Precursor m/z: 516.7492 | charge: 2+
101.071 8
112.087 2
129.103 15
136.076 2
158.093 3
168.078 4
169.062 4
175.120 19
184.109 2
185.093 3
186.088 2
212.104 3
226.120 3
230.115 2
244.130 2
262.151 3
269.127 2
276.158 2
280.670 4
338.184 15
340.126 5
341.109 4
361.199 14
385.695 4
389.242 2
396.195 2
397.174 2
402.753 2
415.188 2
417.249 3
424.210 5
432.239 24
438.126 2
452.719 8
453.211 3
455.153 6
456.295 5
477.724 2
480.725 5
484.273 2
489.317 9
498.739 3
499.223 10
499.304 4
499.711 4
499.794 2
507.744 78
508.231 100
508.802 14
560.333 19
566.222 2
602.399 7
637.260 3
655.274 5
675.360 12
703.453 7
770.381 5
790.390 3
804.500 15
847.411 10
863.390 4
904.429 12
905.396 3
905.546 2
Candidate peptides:
1) QGGDDKAWR (99%)
PTMs: none
Theoretical neutral mass: 1031.4785 Da
Bond coverage: 8 of 8
Protein match: tRNA uridine 5-carboxymethylaminomethyl modification enzyme MnmG (mnmG, A0A8S0XAH6)
Organism: Acididesulfobacillus acetoxydans
Order not fixed by the main ion series: none
Assignments:
175.120 → y1
361.199 → y2
432.239 → y3
560.333 → y4
280.670 → y4 2+
675.360 → y5
338.184 → y5 2+
790.390 → y6
847.411 → y7
424.210 → y7 2+
904.429 → y8
452.719 → y8 2+
186.088 → b2
168.078 → b2-H2O
169.062 → b2-NH3
340.126 → b4-H2O
341.109 → b4-NH3
455.153 → b5-H2O
655.274 → b7-NH3
101.071 → a1
158.093 → a2
507.744 → precursor-H2O 2+
508.231 → precursor-NH3 2+
244.130 → internal DK
112.087 → imm. R-NH3
Further peaks fit a co-eluting peptide: QTTTLKVSR (2+, m/z 517.31): b2 230.115, y2 262.151, y4 489.317, y5 602.399, y6 703.453, y7 804.500, y8 905.546

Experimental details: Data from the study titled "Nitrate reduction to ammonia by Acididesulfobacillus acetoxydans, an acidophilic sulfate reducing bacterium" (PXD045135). Material from Acididesulfobacillus acetoxydans was analysed. Cells sonicated, proteins reduced, alkylated, captured by protein aggregation capture, trypsin digested, C8 cleanup; nanoLC EASY-nLC1000 C18 50 min gradient, Orbitrap Exploris 480 DDA, MaxQuant LFQ. Digest: trypsin. Which instrument and fragmentation? Orbitrap Exploris 480 and HCD.